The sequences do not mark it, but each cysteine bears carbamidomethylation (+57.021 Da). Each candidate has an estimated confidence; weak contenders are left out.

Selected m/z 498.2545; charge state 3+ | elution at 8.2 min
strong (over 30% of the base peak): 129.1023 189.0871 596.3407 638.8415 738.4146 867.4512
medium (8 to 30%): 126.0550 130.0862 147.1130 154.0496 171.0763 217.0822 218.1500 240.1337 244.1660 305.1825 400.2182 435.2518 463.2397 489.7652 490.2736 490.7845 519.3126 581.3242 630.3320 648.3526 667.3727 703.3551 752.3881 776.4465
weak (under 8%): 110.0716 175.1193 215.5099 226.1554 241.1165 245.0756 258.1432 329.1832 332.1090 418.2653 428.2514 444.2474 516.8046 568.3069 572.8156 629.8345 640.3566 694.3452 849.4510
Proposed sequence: SEDEKQKETISAK
Certainty: 99%
Modifications: none; Molecular formula: C61H105N17O26; Monoisotopic mass: 1491.7417 Da; Error: +0.0 ppm; Matched intensity: 58%; Bond coverage: 11 of 12; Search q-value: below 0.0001; Taxon: Nasonia vitripennis; Order taken from the database: K5-Q6
Marked peaks:
- y1, 147.11
- y2, 218.15
- y3, 305.18
- y4, 418.27
- y5, 519.31
- y6, 648.35
- y7, 776.45
- y9++, 516.80
- y10++, 581.32
- y11++, 638.84
- y12++, 703.36
- b2, 217.08
- b3, 332.11
- y1-H2O, 129.10
- y1-NH3, 130.09
- y8-NH3++, 444.25
- y10-NH3++, 572.82
- y11-H2O++, 629.83
- y11-NH3++, 630.33
- y12-H2O++, 694.35
- a2, 189.09
- EK-H2O internal, 240.13
- ED internal, 245.08
- EK internal, 258.14

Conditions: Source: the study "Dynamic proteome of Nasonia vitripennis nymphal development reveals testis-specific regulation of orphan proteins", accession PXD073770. Source species: Nasonia vitripennis. Proteolysis was carried out with trypsin. Instrument for these spectra: Q Exactive HF.